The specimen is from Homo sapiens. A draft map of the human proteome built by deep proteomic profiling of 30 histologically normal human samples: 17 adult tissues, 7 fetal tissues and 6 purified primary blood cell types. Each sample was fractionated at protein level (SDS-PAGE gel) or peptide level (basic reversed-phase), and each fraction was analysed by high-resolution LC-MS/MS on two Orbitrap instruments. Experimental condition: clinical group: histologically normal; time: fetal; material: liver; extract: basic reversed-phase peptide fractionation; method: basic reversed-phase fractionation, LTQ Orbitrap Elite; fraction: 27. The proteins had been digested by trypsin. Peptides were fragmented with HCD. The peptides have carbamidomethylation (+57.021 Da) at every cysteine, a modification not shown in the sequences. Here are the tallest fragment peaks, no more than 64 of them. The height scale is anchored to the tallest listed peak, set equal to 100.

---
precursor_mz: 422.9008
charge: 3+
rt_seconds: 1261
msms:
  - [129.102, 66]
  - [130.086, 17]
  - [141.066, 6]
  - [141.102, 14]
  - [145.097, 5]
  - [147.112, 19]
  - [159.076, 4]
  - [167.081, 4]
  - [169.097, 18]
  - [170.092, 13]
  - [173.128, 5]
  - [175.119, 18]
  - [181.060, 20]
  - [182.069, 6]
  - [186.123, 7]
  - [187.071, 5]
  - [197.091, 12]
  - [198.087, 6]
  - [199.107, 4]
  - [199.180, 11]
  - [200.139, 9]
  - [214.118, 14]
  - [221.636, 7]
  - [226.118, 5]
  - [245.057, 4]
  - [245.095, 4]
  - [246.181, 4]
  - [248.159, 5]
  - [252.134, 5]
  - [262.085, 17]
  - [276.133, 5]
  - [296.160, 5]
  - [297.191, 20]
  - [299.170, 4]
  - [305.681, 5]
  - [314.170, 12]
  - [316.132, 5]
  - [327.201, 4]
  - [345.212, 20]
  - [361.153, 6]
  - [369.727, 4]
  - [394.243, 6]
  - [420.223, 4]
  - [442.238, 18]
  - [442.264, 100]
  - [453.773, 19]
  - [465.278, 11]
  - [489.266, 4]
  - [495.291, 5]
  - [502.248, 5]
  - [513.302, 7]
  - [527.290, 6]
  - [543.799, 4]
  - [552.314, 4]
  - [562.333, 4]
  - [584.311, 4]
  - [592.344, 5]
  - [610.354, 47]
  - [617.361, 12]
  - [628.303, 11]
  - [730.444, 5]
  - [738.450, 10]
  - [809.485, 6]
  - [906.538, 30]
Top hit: VNM[+15.9949]PAKPAPPTK
Estimated confidence: very strong
Close rivals: none in contention
Mods: oxidation on M3; Molecular formula: C56H95N15O16S; Monoisotopic mass: 1265.6802 Da; Precursor error: +0.3 ppm; Intensity explained: 73%; Cleavages seen: 11 of 11; Source protein: Cytoskeleton-associated protein 5 (CKAP5, Q14008); Residues: 1078-1089; Protein's organism: Homo sapiens; Stretches of unproven order: none
Ions assigned:
147.11  y1 +K
248.16  y2 +T
345.21  y3 +P
442.26  y4 +P
221.64  y4^2+
513.30  y5 +A
610.35  y6 +P
305.68  y6^2+
738.45  y7 +K
369.73  y7^2+
809.49  y8 +A
906.54  y9 +P
453.77  y9^2+
527.29  y10^2+ +M[+15.9949]
584.31  y11^2+ +N
214.12  b2 +VN
361.15  b3 +M[+15.9949]
129.10  y1-H2O
130.09  y1-NH3
327.20  y3-H2O
495.29  y5-H2O
592.34  y6-H2O
552.31  y11-CH4SO^2+
197.09  b2-NH3
186.12  a2
141.10  internal-PA-CO
169.10  internal-PA
199.11  internal-PT
200.14  internal-AK
245.10  internal-M[+15.9949]P
262.09  internal-NM[+15.9949]
296.16  internal-PPT
297.19  internal-PAK
316.13  internal-M[+15.9949]PA
394.24  internal-PAKP
465.28  internal-PAKPA
562.33  internal-PAKPAP